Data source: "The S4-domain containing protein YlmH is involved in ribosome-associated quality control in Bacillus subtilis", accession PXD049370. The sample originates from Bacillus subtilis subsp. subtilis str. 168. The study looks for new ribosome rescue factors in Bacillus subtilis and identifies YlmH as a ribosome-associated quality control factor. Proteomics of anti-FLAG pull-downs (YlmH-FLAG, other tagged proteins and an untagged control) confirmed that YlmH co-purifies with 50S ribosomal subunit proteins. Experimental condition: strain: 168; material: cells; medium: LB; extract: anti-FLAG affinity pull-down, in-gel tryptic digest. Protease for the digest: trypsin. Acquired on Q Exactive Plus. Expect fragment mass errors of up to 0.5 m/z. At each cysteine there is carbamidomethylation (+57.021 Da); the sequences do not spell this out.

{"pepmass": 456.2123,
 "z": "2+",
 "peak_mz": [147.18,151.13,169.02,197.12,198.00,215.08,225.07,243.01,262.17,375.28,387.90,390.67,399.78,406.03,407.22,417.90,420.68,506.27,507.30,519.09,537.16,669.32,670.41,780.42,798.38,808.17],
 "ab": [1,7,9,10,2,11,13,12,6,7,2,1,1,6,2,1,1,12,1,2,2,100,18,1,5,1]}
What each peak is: 147.18 = y1+, 262.17 = y2+, 375.28 = y3+, 506.27 = y4+, 669.32 = y5+, 798.38 = y6+, 243.01 = b2+, 406.03 = b3+, 537.16 = b4+, 225.07 = b2-H2O+, 519.09 = b4-H2O+, 215.08 = a2+, 407.22 = b3+ 13C, 507.30 = y4+ 13C, 670.41 = y5+ 13C
Best candidate: [+42.0106]-AEYMLDK
Assignment confidence: 0.80